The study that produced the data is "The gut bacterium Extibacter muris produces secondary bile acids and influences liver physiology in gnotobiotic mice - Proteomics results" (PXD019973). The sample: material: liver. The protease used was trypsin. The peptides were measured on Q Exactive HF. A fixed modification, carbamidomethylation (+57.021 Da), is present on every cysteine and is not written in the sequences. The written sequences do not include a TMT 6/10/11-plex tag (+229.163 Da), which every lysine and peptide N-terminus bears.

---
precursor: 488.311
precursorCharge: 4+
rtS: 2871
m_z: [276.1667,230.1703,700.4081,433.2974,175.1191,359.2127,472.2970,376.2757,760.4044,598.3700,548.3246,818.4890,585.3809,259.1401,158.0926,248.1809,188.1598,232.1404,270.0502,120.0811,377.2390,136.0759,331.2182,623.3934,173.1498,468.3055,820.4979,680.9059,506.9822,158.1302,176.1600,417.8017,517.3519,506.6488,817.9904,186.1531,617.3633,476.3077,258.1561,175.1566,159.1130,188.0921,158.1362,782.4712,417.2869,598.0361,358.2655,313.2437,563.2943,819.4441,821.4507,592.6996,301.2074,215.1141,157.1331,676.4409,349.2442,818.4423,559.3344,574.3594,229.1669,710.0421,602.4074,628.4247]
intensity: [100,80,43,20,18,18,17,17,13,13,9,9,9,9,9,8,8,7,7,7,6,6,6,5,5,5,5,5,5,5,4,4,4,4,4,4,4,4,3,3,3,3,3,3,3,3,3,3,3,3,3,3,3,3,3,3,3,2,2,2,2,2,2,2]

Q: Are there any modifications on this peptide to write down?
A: Negative.

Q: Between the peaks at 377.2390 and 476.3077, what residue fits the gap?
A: The gap equals 99.0687 and corresponds to valine (V), which has a residue mass of 99.0684.

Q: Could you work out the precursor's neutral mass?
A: From (m/z − 1.00728) × 4 we get 1949.215 Da.

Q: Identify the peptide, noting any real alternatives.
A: FVKKPDDGK (prob. 99%)

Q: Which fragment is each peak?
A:
m/z 230.17: intact tag
m/z 433.30: y2
m/z 376.28: y1
m/z 760.40: y5
m/z 548.32: y3
m/z 120.08: imm(F)
m/z 377.24: b1
m/z 468.31: b6+++
m/z 506.98: b7+++ isotope
m/z 506.65: b7+++
m/z 476.31: b2
m/z 417.29: b3++
m/z 358.27: y1-H2O
m/z 349.24: a1
m/z 559.33: y6++

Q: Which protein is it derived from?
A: Lactoylglutathione lyase (Glo1, Q9CPU0), residues 149 to 157.

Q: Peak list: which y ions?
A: y1, y2, y3, y5 and y6.

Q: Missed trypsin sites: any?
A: The sequence shows 1: after K3.